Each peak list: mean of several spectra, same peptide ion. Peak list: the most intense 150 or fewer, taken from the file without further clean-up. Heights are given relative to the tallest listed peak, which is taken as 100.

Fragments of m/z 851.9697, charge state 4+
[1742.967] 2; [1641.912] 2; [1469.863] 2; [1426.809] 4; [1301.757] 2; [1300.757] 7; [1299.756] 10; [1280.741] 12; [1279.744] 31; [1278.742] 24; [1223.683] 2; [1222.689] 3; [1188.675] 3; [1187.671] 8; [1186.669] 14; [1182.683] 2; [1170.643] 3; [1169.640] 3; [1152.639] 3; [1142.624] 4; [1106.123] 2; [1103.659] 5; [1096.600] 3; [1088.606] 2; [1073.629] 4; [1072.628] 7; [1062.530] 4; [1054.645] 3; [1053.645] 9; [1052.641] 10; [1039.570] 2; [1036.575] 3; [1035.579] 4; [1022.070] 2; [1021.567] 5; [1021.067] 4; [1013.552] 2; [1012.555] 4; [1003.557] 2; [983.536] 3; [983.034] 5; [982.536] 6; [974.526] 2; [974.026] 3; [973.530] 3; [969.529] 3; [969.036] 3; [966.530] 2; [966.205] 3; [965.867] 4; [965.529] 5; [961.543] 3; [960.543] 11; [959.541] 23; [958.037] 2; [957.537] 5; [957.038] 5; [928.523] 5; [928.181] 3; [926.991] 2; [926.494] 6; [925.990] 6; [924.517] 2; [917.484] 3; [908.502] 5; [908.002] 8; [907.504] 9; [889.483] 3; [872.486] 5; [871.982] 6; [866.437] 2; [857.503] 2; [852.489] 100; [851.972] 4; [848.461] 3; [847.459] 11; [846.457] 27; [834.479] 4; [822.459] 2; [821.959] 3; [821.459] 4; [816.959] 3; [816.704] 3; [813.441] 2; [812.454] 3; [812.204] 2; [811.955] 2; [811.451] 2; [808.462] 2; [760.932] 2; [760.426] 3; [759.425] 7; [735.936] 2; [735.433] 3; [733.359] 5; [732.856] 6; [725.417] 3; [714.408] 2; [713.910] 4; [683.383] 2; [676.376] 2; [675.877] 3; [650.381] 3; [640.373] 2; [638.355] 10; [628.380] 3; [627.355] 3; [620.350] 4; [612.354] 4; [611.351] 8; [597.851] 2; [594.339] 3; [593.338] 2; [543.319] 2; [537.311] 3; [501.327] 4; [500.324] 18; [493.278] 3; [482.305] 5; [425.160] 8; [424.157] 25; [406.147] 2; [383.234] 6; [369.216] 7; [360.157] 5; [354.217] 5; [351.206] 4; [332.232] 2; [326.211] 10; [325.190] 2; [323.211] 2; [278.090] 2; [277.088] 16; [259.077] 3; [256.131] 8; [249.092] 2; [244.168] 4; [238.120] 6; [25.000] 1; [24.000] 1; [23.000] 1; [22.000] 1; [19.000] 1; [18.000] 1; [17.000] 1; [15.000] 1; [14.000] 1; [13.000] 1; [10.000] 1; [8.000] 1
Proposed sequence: AAPGTILEANKQGIQVATGDGILNLLSMQPAGKK [99%]
PTMs: none; Calculated monoisotopic mass: 3403.8497 Da; Stretches of unproven order: A1-Q12, G13-I14, G19-D20, G21-I22, P30-A31, G32-K34
Labelled peaks: internal PGT-H2O (238.120) | internal PGT (256.131) | y3 (332.232) | internal PAGK (354.217) | internal PGTI (369.216) | internal PGTIL (482.305) | b6-H2O (493.278) | y5 (500.324) | y5 M+1 (501.327) | y6-NH3 (611.351) | y6-NH3 M+1 (612.354) | y6 (628.380) | y19³⁺ (638.355) | y12²⁺ (650.381) | y14²⁺ (735.433) | y14²⁺ M+1 (735.936) | y7 (759.425) | y7 M+1 (760.426) | y16-H2O²⁺ (812.454) | y16²⁺ (821.459) | y16²⁺ M+1 (821.959) | y16²⁺ M+2 (822.459) | y8 (846.457) | y8 M+1 (847.459) | y8 M+2 (848.461) | precursor⁴⁺ (851.972) | y17²⁺ (871.982) | y17²⁺ M+1 (872.486) | y18²⁺ (907.504) | y18²⁺ M+1 (908.002) | y18²⁺ M+2 (908.502) | y19²⁺ (957.038) | y19²⁺ M+1 (957.537) | y19²⁺ M+2 (958.037) | y9 (959.541) | y9 M+1 (960.543) | y9 M+2 (961.543) | y20-NH3²⁺ (1012.555) | y20²⁺ (1021.067) | y20²⁺ M+1 (1021.567) | y20²⁺ M+2 (1022.070) | y10 (1072.628) | y10 M+1 (1073.629) | y22²⁺ (1106.123) | y11-NH3 (1169.640) | y11-NH3 M+1 (1170.643) | y11 (1186.669) | y11 M+1 (1187.671) | y11 M+2 (1188.675) | y12 (1299.756) | y12 M+1 (1300.757) | y12 M+2 (1301.757) | y14 (1469.863) | y16 (1641.912) | y17 (1742.967)

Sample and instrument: Origin (species): Escherichia coli. Fragmentation technique: HCD.